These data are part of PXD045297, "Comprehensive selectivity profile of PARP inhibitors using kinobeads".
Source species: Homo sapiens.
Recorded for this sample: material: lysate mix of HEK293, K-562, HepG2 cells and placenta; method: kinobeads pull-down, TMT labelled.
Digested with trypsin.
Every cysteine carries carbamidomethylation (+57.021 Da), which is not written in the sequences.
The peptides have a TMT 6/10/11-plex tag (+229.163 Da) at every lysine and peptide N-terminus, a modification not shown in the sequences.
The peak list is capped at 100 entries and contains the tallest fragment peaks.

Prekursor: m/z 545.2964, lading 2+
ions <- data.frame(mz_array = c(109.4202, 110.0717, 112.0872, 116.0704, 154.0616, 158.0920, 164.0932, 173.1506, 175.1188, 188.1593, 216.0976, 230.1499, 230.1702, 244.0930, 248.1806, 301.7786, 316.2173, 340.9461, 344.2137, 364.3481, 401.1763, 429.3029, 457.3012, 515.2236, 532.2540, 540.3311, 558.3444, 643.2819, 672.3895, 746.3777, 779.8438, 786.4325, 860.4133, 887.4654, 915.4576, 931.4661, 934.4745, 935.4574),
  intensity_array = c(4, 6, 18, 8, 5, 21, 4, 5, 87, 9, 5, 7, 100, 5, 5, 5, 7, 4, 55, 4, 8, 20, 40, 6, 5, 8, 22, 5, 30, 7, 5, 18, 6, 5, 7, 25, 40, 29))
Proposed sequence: NITNNER
Conf.: secure
Alternatives: none
PTMs: only the fixed ones; Formula: C41[13C]4H77N14[15N]O16; Calculated mass: 1088.5777 Da; Explained intensity: 71%; Cleavages seen: 6 of 6; Taxon: Homo sapiens; Precursor neutral mass: 1088.578 Da; Cleavage: one end was not made by the enzyme; Order not shown by the fragments: none
Peaks accounted for:
ion	m/z
imm. R-17	112.0872
y1-17	158.0920
y1	175.1188
int(TN)	216.0976
cleaved tag	230.1702
int(NE)	244.0930
a1	316.2173
b1	344.2137
y3-17	401.1763
a2	429.3029
b2	457.3012
y4-17	515.2236
y4	532.2540
b3-18	540.3311
b3	558.3444
b4	672.3895
y6	746.3777
b5	786.4325